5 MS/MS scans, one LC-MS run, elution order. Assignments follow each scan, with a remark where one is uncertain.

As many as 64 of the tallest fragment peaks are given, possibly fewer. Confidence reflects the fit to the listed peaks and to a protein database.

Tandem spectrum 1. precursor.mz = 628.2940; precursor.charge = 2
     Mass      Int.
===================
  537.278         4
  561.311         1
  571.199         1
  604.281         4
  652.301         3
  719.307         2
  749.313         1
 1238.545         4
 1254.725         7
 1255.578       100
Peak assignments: y(5) at 537.278; y(6) +D at 652.301; b(5) at 604.281; b(6) +D at 719.307; y(7)-17 at 749.313; precursor at 1255.578
What it could be:
1) RFGQ(+0.98)NDAYGAR - 30%
2) RFGQN(+0.98)DAYGAR - 25%
Same sequence; the site is what is uncertain.
Measured neutral mass: 1254.573 Da

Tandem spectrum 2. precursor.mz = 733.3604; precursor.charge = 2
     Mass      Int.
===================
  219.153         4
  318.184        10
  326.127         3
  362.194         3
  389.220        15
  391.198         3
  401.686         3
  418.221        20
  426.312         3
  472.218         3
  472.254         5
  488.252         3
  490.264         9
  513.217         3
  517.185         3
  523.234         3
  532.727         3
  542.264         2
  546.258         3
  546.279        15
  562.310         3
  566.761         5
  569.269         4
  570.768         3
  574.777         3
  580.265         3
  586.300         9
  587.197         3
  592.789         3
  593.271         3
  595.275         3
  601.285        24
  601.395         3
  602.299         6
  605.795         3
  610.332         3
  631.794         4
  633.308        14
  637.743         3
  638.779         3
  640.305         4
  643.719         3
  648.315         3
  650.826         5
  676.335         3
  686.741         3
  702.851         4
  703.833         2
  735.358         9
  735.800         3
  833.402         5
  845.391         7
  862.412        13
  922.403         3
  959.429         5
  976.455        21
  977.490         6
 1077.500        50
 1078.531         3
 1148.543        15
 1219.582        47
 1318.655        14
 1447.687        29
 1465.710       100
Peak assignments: y(3) +GWR at 418.221; y(4) +Q at 546.279; y(5) +S at 633.308; y(7) +QT at 862.412; y(8) +N at 976.455; y(9) +T at 1077.500; y(10) +A at 1148.543; y(10)^2 at 574.777; y(11) +A at 1219.582; y(12) +V at 1318.655; b(3) +FVA at 318.184; b(4) +A at 389.220; b(5) +T at 490.264; b(8) +NQT at 833.402; y(7)-17 at 845.391; y(8)-17 at 959.429; y(11)-18^2 at 601.285; y(12)-18^2 at 650.826; b(5)-18 at 472.254; b(6)-18 at 586.300; a(2) at 219.153; precursor at 1465.710
What it could be:
1) FVAATNQTSQGWR - 99%
Bonds covered: 9 of 12; Measured neutral mass: 1464.706 Da; Stretches of unproven order: Q7-T8, G11-R13

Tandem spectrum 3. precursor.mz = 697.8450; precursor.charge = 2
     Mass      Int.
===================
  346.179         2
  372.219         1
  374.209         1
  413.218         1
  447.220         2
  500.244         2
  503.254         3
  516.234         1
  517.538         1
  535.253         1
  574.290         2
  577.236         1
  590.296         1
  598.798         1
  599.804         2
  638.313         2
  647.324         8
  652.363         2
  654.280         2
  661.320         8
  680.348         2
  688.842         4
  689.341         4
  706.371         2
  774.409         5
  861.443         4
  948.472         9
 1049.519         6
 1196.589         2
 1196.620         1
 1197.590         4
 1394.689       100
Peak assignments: y(4) at 374.209; y(5) +E at 503.254; y(6) +A at 574.290; y(7) +S at 661.320; y(8) +L at 774.409; y(9) +S at 861.443; y(10) +S at 948.472; y(11) +T at 1049.519; y(12) +F at 1196.589; y(12)^2 at 598.798; y(13)^2 +P at 647.324; b(3) +TPF at 346.179; b(4) +T at 447.220; y(13)-18^2 at 638.313; precursor-18^2 at 688.842; precursor-17^2 at 689.341; precursor at 1394.689
What it could be:
1) TPFTSSLSAEAGAR - 99%
Bonds covered: 10 of 13; Measured neutral mass: 1393.675 Da; Stretches of unproven order: A11-R14

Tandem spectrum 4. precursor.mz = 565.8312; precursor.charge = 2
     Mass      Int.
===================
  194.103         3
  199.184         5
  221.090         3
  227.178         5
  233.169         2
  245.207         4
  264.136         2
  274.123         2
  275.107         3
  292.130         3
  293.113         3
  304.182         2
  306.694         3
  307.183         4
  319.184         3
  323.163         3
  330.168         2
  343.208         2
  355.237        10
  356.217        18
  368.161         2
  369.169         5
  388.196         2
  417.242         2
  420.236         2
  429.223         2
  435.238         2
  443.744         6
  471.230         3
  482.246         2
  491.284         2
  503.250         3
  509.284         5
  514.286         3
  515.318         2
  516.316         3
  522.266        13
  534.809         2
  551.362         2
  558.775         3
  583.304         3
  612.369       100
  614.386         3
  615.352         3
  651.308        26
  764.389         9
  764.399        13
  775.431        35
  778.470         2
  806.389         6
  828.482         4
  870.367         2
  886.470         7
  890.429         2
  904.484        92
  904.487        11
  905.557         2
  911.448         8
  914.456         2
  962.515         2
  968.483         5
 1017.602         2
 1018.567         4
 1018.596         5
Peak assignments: y(3) +IQ(+0.98)R at 417.242; y(4) +V at 516.316; y(5)^2 +P at 307.183; y(7) +QY at 904.487; y(8)^2 +I at 509.284; b(2) +II at 227.178; b(3) +Q at 355.237; b(5) +YP at 615.352; a(2) at 199.184
What it could be:
1) IIQYPVIQ(+0.98)R - 60%
Measured neutral mass: 1129.648 Da

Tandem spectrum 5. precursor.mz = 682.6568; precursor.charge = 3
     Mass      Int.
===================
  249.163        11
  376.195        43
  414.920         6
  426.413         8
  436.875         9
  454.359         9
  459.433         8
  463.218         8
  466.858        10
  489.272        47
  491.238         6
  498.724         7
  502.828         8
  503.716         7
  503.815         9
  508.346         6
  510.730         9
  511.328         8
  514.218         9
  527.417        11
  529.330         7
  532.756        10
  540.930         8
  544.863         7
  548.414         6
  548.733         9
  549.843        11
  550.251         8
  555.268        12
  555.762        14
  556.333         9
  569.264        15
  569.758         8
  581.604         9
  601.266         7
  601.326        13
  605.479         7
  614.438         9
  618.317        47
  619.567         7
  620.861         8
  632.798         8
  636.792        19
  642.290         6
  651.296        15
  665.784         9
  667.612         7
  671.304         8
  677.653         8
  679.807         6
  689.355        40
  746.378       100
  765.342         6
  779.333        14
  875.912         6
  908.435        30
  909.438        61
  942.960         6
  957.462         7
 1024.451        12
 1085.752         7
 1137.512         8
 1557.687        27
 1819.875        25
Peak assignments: y(4) at 376.195; y(5) +L at 489.272; y(6) +E at 618.317; y(7) +A at 689.355; y(8) +G at 746.378; y(9) +Y at 909.438; b(9) at 1024.451; b(10) +L at 1137.512; b(10)^2 at 569.264; b(14) at 1557.687; b(14)^2 at 779.333; y(17)-17^2 at 875.912; b(9)-18^2 at 503.716; b(11)-17^2 at 642.290
What it could be:
1) YDMGK(+57.02)VDGTLYGAELGGSR - 35%
Measured neutral mass: 2044.949 Da

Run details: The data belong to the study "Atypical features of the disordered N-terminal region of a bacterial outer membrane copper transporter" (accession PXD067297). Organism: Caulobacter vibrioides NA1000. Sample conditions: strain: NA1000; medium: PYE. The digest was prepared with trypsin. Instrument: timsTOF Pro.